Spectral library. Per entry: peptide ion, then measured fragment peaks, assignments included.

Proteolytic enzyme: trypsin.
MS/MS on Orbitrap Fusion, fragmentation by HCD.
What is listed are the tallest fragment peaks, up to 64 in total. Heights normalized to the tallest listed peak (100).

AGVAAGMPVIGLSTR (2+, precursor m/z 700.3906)
m/z 1172.647 | rel_int 13 | id y12
m/z 1101.609 | rel_int 30 | id y11
m/z 1030.573 | rel_int 51 | id y10
m/z 1016.446 | rel_int 2
m/z 973.557 | rel_int 13 | id y9
m/z 869.381 | rel_int 2
m/z 842.511 | rel_int 100 | id y8
m/z 825.484 | rel_int 4 | id y8-NH3
m/z 755.338 | rel_int 6
m/z 745.457 | rel_int 3 | id y7
m/z 646.390 | rel_int 8 | id y6
m/z 587.294 | rel_int 4
m/z 540.261 | rel_int 3 | id b7-H2O
m/z 533.305 | rel_int 11 | id y5
m/z 530.276 | rel_int 3
m/z 511.230 | rel_int 2
m/z 487.233 | rel_int 2
m/z 482.273 | rel_int 3
m/z 465.248 | rel_int 2
m/z 459.203 | rel_int 3
m/z 456.229 | rel_int 3
m/z 427.231 | rel_int 6 | id b6
m/z 421.759 | rel_int 6 | id y8^2+
m/z 414.181 | rel_int 2
m/z 409.221 | rel_int 2 | id b6-H2O
m/z 408.225 | rel_int 6
m/z 399.236 | rel_int 5 | id a6
m/z 385.191 | rel_int 4 | id internal GMPV
m/z 383.206 | rel_int 2
m/z 382.208 | rel_int 2
m/z 370.209 | rel_int 3 | id b5
m/z 367.234 | rel_int 3 | id internal PVIG
m/z 363.200 | rel_int 3 | id y3
m/z 356.194 | rel_int 2
m/z 342.214 | rel_int 7 | id a5
m/z 337.187 | rel_int 7
m/z 328.162 | rel_int 3
m/z 325.187 | rel_int 6
m/z 310.213 | rel_int 2 | id internal PVI
m/z 299.172 | rel_int 11 | id b4
m/z 296.161 | rel_int 4
m/z 282.145 | rel_int 2
m/z 271.177 | rel_int 6 | id a4
m/z 271.140 | rel_int 6
m/z 268.166 | rel_int 3
m/z 266.150 | rel_int 3
m/z 255.145 | rel_int 4
m/z 254.150 | rel_int 8
m/z 245.114 | rel_int 2
m/z 243.146 | rel_int 2
m/z 228.135 | rel_int 19 | id b3
m/z 201.087 | rel_int 6
m/z 200.139 | rel_int 2 | id a3
m/z 200.103 | rel_int 6 | id internal AAG
m/z 197.128 | rel_int 5 | id internal PV
m/z 183.113 | rel_int 4
m/z 175.119 | rel_int 5 | id y1
m/z 173.426 | rel_int 2
m/z 173.092 | rel_int 2
m/z 171.113 | rel_int 2 | id internal VA
m/z 169.134 | rel_int 3 | id internal PV-CO
m/z 155.082 | rel_int 3
m/z 143.082 | rel_int 2 | id internal AA
m/z 129.102 | rel_int 5
Assignment confidence: confident

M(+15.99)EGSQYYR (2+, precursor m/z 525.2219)
m/z 902.413 | rel_int 11 | id y7
m/z 775.359 | rel_int 19
m/z 774.347 | rel_int 16
m/z 773.359 | rel_int 33 | id y6
m/z 772.390 | rel_int 47
m/z 771.389 | rel_int 23
m/z 751.282 | rel_int 13
m/z 675.338 | rel_int 14
m/z 664.248 | rel_int 13
m/z 629.306 | rel_int 11 | id y4
m/z 623.806 | rel_int 11
m/z 591.326 | rel_int 10
m/z 589.722 | rel_int 10
m/z 587.303 | rel_int 16
m/z 557.417 | rel_int 11
m/z 535.209 | rel_int 10
m/z 512.600 | rel_int 10
m/z 501.243 | rel_int 21 | id y3
m/z 493.241 | rel_int 14
m/z 492.740 | rel_int 11
m/z 491.236 | rel_int 12
m/z 487.338 | rel_int 11
m/z 487.223 | rel_int 12
m/z 484.233 | rel_int 12
m/z 469.197 | rel_int 11
m/z 457.195 | rel_int 15
m/z 450.247 | rel_int 16
m/z 428.218 | rel_int 11
m/z 386.701 | rel_int 26
m/z 386.198 | rel_int 21
m/z 338.182 | rel_int 13 | id y2
m/z 277.085 | rel_int 12 | id b2
m/z 259.075 | rel_int 13 | id b2-H2O
m/z 258.144 | rel_int 10
m/z 249.090 | rel_int 17 | id a2
m/z 240.134 | rel_int 18
m/z 231.081 | rel_int 13
m/z 226.119 | rel_int 18
m/z 215.139 | rel_int 15
m/z 201.123 | rel_int 16
m/z 199.180 | rel_int 15
m/z 199.071 | rel_int 10
m/z 187.108 | rel_int 17
m/z 185.092 | rel_int 23
m/z 176.038 | rel_int 22
m/z 175.119 | rel_int 79 | id y1
m/z 173.433 | rel_int 18
m/z 173.425 | rel_int 14
m/z 173.128 | rel_int 14
m/z 173.092 | rel_int 11
m/z 167.082 | rel_int 12
m/z 159.113 | rel_int 56
m/z 158.092 | rel_int 13 | id y1-NH3
m/z 157.097 | rel_int 13
m/z 147.113 | rel_int 25
m/z 143.081 | rel_int 11
m/z 136.076 | rel_int 59 | id imm. Y
m/z 131.082 | rel_int 11
m/z 130.086 | rel_int 18
m/z 129.102 | rel_int 100
m/z 120.081 | rel_int 44
m/z 116.071 | rel_int 13
m/z 110.071 | rel_int 53
m/z 102.055 | rel_int 29 | id imm. E
Assignment confidence: confident

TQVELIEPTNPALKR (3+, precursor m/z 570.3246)
m/z 1251.745 | rel_int 6 | id y11
m/z 1138.655 | rel_int 10 | id y10
m/z 1025.574 | rel_int 40 | id y9
m/z 1008.557 | rel_int 4 | id y9-NH3
m/z 1007.569 | rel_int 7 | id y9-H2O
m/z 896.636 | rel_int 3
m/z 896.532 | rel_int 100 | id y8
m/z 896.427 | rel_int 3
m/z 879.507 | rel_int 8 | id y8-NH3
m/z 878.522 | rel_int 4 | id y8-H2O
m/z 799.478 | rel_int 13 | id y7
m/z 740.430 | rel_int 4 | id y13^2+
m/z 698.431 | rel_int 19 | id y6
m/z 690.899 | rel_int 4 | id y12^2+
m/z 684.396 | rel_int 3 | id b6
m/z 681.892 | rel_int 4 | id y12-H2O^2+
m/z 681.405 | rel_int 6 | id y6-NH3
m/z 626.374 | rel_int 7 | id y11^2+
m/z 584.388 | rel_int 52 | id y5
m/z 567.364 | rel_int 3 | id y5-NH3
m/z 553.297 | rel_int 3 | id b5-H2O
m/z 513.290 | rel_int 5 | id y9^2+
m/z 504.286 | rel_int 20 | id y9-H2O^2+
m/z 487.335 | rel_int 5 | id y4
m/z 458.225 | rel_int 9 | id b4
m/z 455.286 | rel_int 4 | id internal VELI
m/z 448.770 | rel_int 29 | id y8^2+
m/z 441.199 | rel_int 3 | id b4-NH3
m/z 439.765 | rel_int 5 | id y8-H2O^2+
m/z 427.293 | rel_int 3
m/z 425.240 | rel_int 3
m/z 424.185 | rel_int 3
m/z 423.187 | rel_int 3
m/z 416.299 | rel_int 4 | id y3
m/z 380.145 | rel_int 4
m/z 357.177 | rel_int 3 | id internal QVE
m/z 356.218 | rel_int 7 | id internal ELI
m/z 342.203 | rel_int 20 | id internal VEL
m/z 340.150 | rel_int 3
m/z 338.207 | rel_int 3 | id internal ELI-H2O
m/z 329.182 | rel_int 6 | id b3
m/z 313.151 | rel_int 6 | id internal PTN
m/z 303.215 | rel_int 5 | id y2
m/z 295.141 | rel_int 4 | id internal PTN-H2O
m/z 292.698 | rel_int 12 | id y5^2+
m/z 243.134 | rel_int 18 | id internal EL
m/z 230.114 | rel_int 53 | id b2
m/z 229.119 | rel_int 31 | id internal VE
m/z 227.176 | rel_int 7 | id internal LI
m/z 225.124 | rel_int 4 | id internal EL-H2O
m/z 215.139 | rel_int 14 | id internal EL-CO
m/z 212.103 | rel_int 7 | id b2-H2O
m/z 209.092 | rel_int 3
m/z 202.119 | rel_int 5 | id a2
m/z 202.078 | rel_int 5
m/z 201.123 | rel_int 8 | id internal VE-CO
m/z 199.180 | rel_int 10 | id internal LI-CO
m/z 199.108 | rel_int 4 | id internal PT
m/z 197.128 | rel_int 4
m/z 195.076 | rel_int 18
m/z 181.097 | rel_int 4 | id internal PT-H2O
m/z 175.119 | rel_int 10 | id y1
m/z 173.427 | rel_int 13
m/z 171.113 | rel_int 3 | id internal PT-CO
Assignment confidence: confident

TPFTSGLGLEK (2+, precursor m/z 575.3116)
m/z 1049.571 | rel_int 12
m/z 1048.566 | rel_int 9 | id y10
m/z 951.514 | rel_int 78 | id y9
m/z 934.510 | rel_int 14
m/z 933.503 | rel_int 11 | id y9-H2O
m/z 888.478 | rel_int 6
m/z 821.437 | rel_int 6
m/z 804.446 | rel_int 100 | id y8
m/z 786.435 | rel_int 8 | id y8-H2O
m/z 703.399 | rel_int 65 | id y7
m/z 677.372 | rel_int 5
m/z 676.370 | rel_int 5
m/z 675.381 | rel_int 4
m/z 658.346 | rel_int 6
m/z 640.332 | rel_int 5
m/z 616.367 | rel_int 33 | id y6
m/z 583.364 | rel_int 5
m/z 566.809 | rel_int 7
m/z 559.346 | rel_int 10 | id y5
m/z 557.298 | rel_int 6
m/z 529.297 | rel_int 7
m/z 525.289 | rel_int 35
m/z 524.788 | rel_int 22 | id y10^2+
m/z 516.284 | rel_int 23 | id y10-H2O^2+ 13C
m/z 515.783 | rel_int 23 | id y10-H2O^2+
m/z 511.287 | rel_int 7
m/z 501.304 | rel_int 5
m/z 447.224 | rel_int 7 | id b4
m/z 446.261 | rel_int 40 | id y4
m/z 429.213 | rel_int 5 | id b4-H2O
m/z 428.251 | rel_int 8 | id y4-H2O
m/z 400.257 | rel_int 8
m/z 398.203 | rel_int 6
m/z 389.240 | rel_int 12 | id y3
m/z 357.249 | rel_int 8
m/z 346.176 | rel_int 33 | id b3
m/z 328.166 | rel_int 20 | id b3-H2O
m/z 315.167 | rel_int 6 | id internal SGLG
m/z 288.203 | rel_int 10
m/z 284.140 | rel_int 5
m/z 276.156 | rel_int 28 | id y2
m/z 258.145 | rel_int 32 | id y2-H2O
m/z 249.124 | rel_int 11 | id internal FT
m/z 245.129 | rel_int 38 | id internal PF
m/z 243.135 | rel_int 5 | id internal LE
m/z 240.134 | rel_int 11
m/z 234.124 | rel_int 5
m/z 231.113 | rel_int 5 | id internal FT-H2O
m/z 221.129 | rel_int 16 | id internal FT-CO
m/z 217.134 | rel_int 81 | id internal PF-CO
m/z 199.108 | rel_int 53 | id b2
m/z 185.165 | rel_int 8
m/z 181.097 | rel_int 7 | id b2-H2O
m/z 176.107 | rel_int 12
m/z 175.119 | rel_int 7
m/z 171.113 | rel_int 98 | id a2
m/z 155.082 | rel_int 8
m/z 153.102 | rel_int 10
m/z 147.113 | rel_int 31 | id y1
m/z 143.118 | rel_int 7
m/z 136.076 | rel_int 5
m/z 130.086 | rel_int 18 | id y1-NH3
m/z 129.102 | rel_int 25 | id y1-H2O
m/z 120.081 | rel_int 99 | id imm. F
Assignment confidence: confident

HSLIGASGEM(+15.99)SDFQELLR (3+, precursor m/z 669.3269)
m/z 1201.508 | rel_int 7 | id b12
m/z 1154.551 | rel_int 16 | id y9
m/z 1137.524 | rel_int 10 | id y9-NH3
m/z 1136.535 | rel_int 7 | id y9-H2O
m/z 1090.557 | rel_int 22 | id y9-CH4SO
m/z 1045.458 | rel_int 6
m/z 1018.500 | rel_int 6
m/z 1007.514 | rel_int 100 | id y8
m/z 989.507 | rel_int 16 | id y8-H2O
m/z 920.482 | rel_int 52 | id y7
m/z 852.419 | rel_int 53 | id b9
m/z 834.410 | rel_int 14 | id b9-H2O
m/z 824.424 | rel_int 8 | id a9
m/z 805.457 | rel_int 96 | id y6
m/z 723.379 | rel_int 27 | id b8
m/z 705.369 | rel_int 13 | id b8-H2O
m/z 666.357 | rel_int 23 | id b7
m/z 658.445 | rel_int 7
m/z 658.389 | rel_int 72 | id y5
m/z 648.345 | rel_int 14 | id b7-H2O
m/z 641.363 | rel_int 19 | id y5-NH3
m/z 640.375 | rel_int 8 | id y5-H2O
m/z 599.318 | rel_int 24
m/z 579.326 | rel_int 43 | id b6
m/z 569.766 | rel_int 6
m/z 561.315 | rel_int 14 | id b6-H2O
m/z 551.331 | rel_int 15 | id a6
m/z 530.330 | rel_int 55 | id y4
m/z 524.250 | rel_int 10
m/z 512.321 | rel_int 7 | id y4-H2O
m/z 508.288 | rel_int 28 | id b5
m/z 466.242 | rel_int 6
m/z 451.266 | rel_int 35 | id b4
m/z 423.272 | rel_int 9 | id a4
m/z 421.139 | rel_int 11 | id internal SGEM(+15.99)
m/z 401.288 | rel_int 31 | id y3
m/z 353.188 | rel_int 9 | id b8-H2O^2+
m/z 350.102 | rel_int 9 | id internal M(+15.99)SD
m/z 338.182 | rel_int 30 | id b3
m/z 334.108 | rel_int 15 | id internal GEM(+15.99)
m/z 332.125 | rel_int 7
m/z 324.678 | rel_int 14 | id b7-H2O^2+
m/z 320.693 | rel_int 6 | id y5-H2O^2+
m/z 320.173 | rel_int 6 | id b3-H2O
m/z 316.097 | rel_int 8 | id internal GEM(+15.99)-H2O
m/z 290.163 | rel_int 17 | id b6^2+
m/z 288.203 | rel_int 26 | id y2
m/z 277.085 | rel_int 14 | id internal EM(+15.99)
m/z 276.135 | rel_int 10 | id internal FQ
m/z 274.103 | rel_int 15 | id internal SGE
m/z 271.178 | rel_int 8 | id y2-NH3
m/z 265.118 | rel_int 8
m/z 259.075 | rel_int 8 | id internal EM(+15.99)-H2O
m/z 235.108 | rel_int 7
m/z 235.075 | rel_int 14 | id internal M(+15.99)S
m/z 225.098 | rel_int 48 | id b2
m/z 225.087 | rel_int 6
m/z 213.087 | rel_int 7
m/z 199.180 | rel_int 7
m/z 187.071 | rel_int 13 | id internal GE
m/z 175.119 | rel_int 50 | id y1
m/z 174.160 | rel_int 6
m/z 173.431 | rel_int 15
m/z 173.129 | rel_int 10
Assignment confidence: confident

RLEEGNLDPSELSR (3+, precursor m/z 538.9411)
m/z 963.497 | rel_int 30
m/z 962.502 | rel_int 25
m/z 927.455 | rel_int 28 | id b8
m/z 888.435 | rel_int 13
m/z 851.428 | rel_int 19
m/z 803.394 | rel_int 12 | id y7
m/z 778.413 | rel_int 15
m/z 776.422 | rel_int 16
m/z 776.352 | rel_int 38
m/z 722.377 | rel_int 14
m/z 701.856 | rel_int 10
m/z 699.342 | rel_int 69 | id b6
m/z 688.362 | rel_int 100 | id y6
m/z 671.347 | rel_int 12 | id a6
m/z 661.326 | rel_int 47
m/z 646.375 | rel_int 12
m/z 596.055 | rel_int 10
m/z 591.310 | rel_int 23 | id y5
m/z 585.298 | rel_int 16 | id b5
m/z 560.278 | rel_int 33
m/z 546.306 | rel_int 24
m/z 528.279 | rel_int 23 | id b4
m/z 489.242 | rel_int 55
m/z 478.788 | rel_int 9
m/z 459.224 | rel_int 10
m/z 445.194 | rel_int 12
m/z 399.236 | rel_int 10 | id b3
m/z 375.234 | rel_int 12 | id y3
m/z 355.161 | rel_int 13
m/z 344.685 | rel_int 25 | id y6^2+
m/z 329.770 | rel_int 11
m/z 313.187 | rel_int 10
m/z 304.162 | rel_int 13
m/z 299.171 | rel_int 20
m/z 284.123 | rel_int 13
m/z 283.741 | rel_int 9
m/z 272.172 | rel_int 49
m/z 270.192 | rel_int 11 | id b2
m/z 244.128 | rel_int 8 | id y4-NH3^2+
m/z 242.149 | rel_int 10
m/z 240.134 | rel_int 14
m/z 238.118 | rel_int 13
m/z 234.163 | rel_int 8
m/z 219.114 | rel_int 10
m/z 219.066 | rel_int 8
m/z 213.102 | rel_int 10
m/z 213.087 | rel_int 20
m/z 206.293 | rel_int 8
m/z 202.078 | rel_int 8
m/z 201.124 | rel_int 9
m/z 200.103 | rel_int 16
m/z 199.181 | rel_int 19
m/z 185.165 | rel_int 44
m/z 185.093 | rel_int 14
m/z 176.400 | rel_int 9
m/z 175.119 | rel_int 44 | id y1
m/z 173.427 | rel_int 27
m/z 171.113 | rel_int 11
m/z 167.081 | rel_int 13
m/z 159.092 | rel_int 60
m/z 156.878 | rel_int 9
m/z 147.113 | rel_int 18
m/z 143.118 | rel_int 8
m/z 136.076 | rel_int 16
Assignment confidence: confident